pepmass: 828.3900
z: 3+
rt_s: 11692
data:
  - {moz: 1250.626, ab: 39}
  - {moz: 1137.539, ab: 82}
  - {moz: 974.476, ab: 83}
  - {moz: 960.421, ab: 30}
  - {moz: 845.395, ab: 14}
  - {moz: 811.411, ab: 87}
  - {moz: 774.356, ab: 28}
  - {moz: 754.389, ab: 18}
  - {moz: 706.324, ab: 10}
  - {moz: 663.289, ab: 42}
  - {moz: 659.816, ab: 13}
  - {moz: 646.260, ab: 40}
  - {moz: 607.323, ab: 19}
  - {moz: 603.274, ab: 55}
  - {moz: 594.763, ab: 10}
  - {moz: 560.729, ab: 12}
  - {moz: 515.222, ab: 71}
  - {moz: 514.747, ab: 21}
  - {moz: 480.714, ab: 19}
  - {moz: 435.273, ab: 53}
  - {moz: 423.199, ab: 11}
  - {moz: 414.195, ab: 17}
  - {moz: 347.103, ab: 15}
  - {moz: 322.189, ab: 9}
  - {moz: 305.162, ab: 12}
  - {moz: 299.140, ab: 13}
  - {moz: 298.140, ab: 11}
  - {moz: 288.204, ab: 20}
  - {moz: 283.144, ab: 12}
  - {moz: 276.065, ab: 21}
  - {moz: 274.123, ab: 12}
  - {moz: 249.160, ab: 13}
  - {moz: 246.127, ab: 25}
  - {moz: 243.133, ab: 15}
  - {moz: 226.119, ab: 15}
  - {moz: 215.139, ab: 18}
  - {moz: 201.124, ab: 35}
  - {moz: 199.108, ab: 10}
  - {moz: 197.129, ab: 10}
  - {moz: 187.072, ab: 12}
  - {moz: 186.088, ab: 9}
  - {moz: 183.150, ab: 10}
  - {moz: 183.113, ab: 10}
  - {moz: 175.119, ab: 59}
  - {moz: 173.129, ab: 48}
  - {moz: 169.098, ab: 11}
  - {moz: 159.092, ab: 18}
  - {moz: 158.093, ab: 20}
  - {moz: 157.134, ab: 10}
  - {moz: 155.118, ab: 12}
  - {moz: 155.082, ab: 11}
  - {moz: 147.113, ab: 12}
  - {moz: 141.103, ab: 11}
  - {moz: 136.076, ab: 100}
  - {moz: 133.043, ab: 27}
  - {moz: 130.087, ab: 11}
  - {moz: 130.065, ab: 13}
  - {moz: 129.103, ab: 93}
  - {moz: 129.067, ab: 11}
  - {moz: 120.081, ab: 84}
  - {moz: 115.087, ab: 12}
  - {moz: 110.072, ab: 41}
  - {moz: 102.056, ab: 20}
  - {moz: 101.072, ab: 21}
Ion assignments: 101.072 -> a2, 120.081 -> imm. F, 129.067 -> b2, 133.043 -> imm. C(cam), 136.076 -> imm. Y, 158.093 -> y1-NH3, 175.119 -> y1, 187.072 -> internal AD, 246.127 -> internal C[+57.0215]I-CO, 274.123 -> internal C[+57.0215]I, 276.065 -> internal DC[+57.0215], 305.162 -> y2-NH3, 322.189 -> y2, 347.103 -> internal ADC[+57.0215], 414.195 -> b8-H2O++, 423.199 -> b8++, 435.273 -> y3, 480.714 -> b9++, 515.222 -> b5, 560.729 -> b10++, 607.323 -> y5, 646.260 -> b6, 754.389 -> y6, 774.356 -> b7, 811.411 -> y7, 845.395 -> b8, 960.421 -> b9, 974.476 -> y8, 1137.539 -> y9, 1250.626 -> y10
Top candidate: AGRDDMKADC[+57.0215]ILYYGFGDIFR
Confidence in the match: 0.99
PTMs: carbamidomethylation on C10
Chemical formula: C110H163N29O33S2
Intensity explained: 61%
Cleavages seen: 16 of 20
Taxon: Homo sapiens
Stretches of unproven order: A1-G2, R3-D5, G17-D18

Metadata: The specimen is from Homo sapiens. Sample conditions: material: peripheral blood mononuclear cells; treatment: untreated control; extract: nuclear proteins; method: Q Exactive LC-MS/MS. Digestion protease: trypsin. Fragmented by HCD.